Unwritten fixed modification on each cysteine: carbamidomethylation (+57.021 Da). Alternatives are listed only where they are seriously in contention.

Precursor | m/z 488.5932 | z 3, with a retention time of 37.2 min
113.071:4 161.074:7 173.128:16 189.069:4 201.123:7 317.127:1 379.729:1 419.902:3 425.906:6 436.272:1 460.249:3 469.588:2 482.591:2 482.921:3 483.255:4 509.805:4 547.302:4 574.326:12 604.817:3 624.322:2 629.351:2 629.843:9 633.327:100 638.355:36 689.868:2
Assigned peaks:
y7++: 379.729
y8++ +L: 436.272
y9++ +F: 509.805
y10++ +E: 574.326
y11++ +Q: 638.355
y11+++: 425.906
y12+++ +M: 469.588
b2 +GM: 189.069
b3 +Q: 317.127
y11-H2O++: 629.351
y11-NH3++: 629.843
a2: 161.074
precursor-H2O+++: 482.591
precursor-NH3+++: 482.921
precursor-NH3+++ M+1: 483.255
Peptide matches:
* GMQEFLLRASPSK (confidence 90%)
Monoisotopic mass: 1462.7602 Da
Precursor mass error: -1.7 ppm
Bonds covered: 6 of 12
Neutral mass: 1462.758 Da
Order taken from the database: L7-K13

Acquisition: Sample conditions: run type: standard. The peptide ions were fragmented by HCD. The sample consists of synthetic peptides.